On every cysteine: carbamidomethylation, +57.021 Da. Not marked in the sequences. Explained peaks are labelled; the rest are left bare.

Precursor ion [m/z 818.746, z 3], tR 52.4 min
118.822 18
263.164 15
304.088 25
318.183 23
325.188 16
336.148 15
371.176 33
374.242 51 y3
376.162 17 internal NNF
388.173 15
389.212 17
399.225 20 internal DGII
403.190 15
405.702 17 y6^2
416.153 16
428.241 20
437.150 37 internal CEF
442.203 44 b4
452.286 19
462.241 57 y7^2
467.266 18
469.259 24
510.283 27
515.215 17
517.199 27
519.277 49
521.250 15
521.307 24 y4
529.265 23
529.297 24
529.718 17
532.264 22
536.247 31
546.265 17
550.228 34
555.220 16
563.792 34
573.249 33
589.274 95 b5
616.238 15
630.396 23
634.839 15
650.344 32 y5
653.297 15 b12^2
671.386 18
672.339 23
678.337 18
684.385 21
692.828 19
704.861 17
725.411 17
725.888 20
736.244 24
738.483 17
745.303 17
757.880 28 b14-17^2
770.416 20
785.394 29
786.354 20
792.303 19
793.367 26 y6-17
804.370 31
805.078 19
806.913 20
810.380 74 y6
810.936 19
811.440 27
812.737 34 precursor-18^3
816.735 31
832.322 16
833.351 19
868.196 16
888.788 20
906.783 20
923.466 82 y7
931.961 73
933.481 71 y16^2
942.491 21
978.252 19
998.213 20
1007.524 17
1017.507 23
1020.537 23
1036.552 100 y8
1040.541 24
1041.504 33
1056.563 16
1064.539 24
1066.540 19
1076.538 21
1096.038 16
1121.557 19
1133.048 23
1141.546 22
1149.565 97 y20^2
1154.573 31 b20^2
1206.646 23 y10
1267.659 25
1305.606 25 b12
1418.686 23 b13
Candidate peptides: {"[Carbamyl]-IGNNFMDGLKDGIILCEFINK": "fairly confident"}
Modifications: carbamylation on the N-terminus; Calculated mass: 2453.2083 Da; Share of listed intensity explained: 38%; Backbone bonds with an ion: 12 of 20; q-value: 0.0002; Protein: Calponin-1 (CNN1, Q7YRL2); Stretches of unproven order: G2-N4, M6-D11, I19-N20

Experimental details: Source species: Ovis aries. Digested with trypsin. Spectra from timsTOF Pro.